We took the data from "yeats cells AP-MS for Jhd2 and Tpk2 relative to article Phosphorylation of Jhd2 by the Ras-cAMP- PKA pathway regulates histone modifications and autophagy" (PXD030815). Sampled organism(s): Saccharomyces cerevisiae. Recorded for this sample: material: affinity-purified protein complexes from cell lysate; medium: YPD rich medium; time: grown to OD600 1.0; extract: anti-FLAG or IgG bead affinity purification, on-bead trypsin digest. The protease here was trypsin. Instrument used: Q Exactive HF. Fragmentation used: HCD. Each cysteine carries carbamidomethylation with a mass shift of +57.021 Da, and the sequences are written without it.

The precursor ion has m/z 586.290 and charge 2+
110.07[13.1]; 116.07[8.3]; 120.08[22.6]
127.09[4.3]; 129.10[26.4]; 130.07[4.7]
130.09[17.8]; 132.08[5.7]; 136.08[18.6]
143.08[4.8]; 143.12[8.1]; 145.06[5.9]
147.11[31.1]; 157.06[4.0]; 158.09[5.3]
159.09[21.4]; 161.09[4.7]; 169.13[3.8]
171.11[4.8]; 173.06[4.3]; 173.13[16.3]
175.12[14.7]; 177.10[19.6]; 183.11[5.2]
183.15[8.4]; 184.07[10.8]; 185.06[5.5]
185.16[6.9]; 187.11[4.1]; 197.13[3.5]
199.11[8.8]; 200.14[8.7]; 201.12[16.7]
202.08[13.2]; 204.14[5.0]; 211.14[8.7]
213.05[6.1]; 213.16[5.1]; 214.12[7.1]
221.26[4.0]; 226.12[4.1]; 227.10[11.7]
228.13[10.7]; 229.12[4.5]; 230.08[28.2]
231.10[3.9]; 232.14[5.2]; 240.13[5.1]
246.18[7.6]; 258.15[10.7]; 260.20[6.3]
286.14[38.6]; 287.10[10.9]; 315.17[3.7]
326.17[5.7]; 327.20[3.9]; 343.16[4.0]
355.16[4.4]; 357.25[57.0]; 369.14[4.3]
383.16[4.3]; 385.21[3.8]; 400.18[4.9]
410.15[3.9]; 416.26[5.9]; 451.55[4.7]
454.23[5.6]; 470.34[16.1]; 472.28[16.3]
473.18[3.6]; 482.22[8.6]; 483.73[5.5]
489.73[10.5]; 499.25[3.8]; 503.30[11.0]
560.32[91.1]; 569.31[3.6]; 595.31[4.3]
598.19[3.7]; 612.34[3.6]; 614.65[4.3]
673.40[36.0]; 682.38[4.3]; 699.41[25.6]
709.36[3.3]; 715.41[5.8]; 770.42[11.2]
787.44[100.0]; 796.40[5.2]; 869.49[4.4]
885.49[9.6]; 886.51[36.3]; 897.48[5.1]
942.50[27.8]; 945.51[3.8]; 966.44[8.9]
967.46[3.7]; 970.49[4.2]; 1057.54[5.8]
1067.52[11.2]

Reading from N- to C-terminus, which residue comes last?
Lysine, K.

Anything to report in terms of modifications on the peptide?
No modification to report.

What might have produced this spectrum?
NDGWNDLPLK
Posterior probability: 0.99
Could also be: none found

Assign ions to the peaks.
y1: 147.11
y2: 260.20
y3: 357.25
y4: 470.34
y6: 699.41
y7: 885.49
y8: 942.50
y9: 1057.54
b2: 230.08
b3: 287.10
b4: 473.18
y1-H2O: 129.10
y1-NH3: 130.09
y6-NH3: 682.38
b2-NH3: 213.05
a2: 202.08
internal-DLP: 326.17
internal-NDL: 343.16
Imm-W: 159.09

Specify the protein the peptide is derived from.
Protein transport protein SEC31 (SEC31, P38968), residues 919 to 928.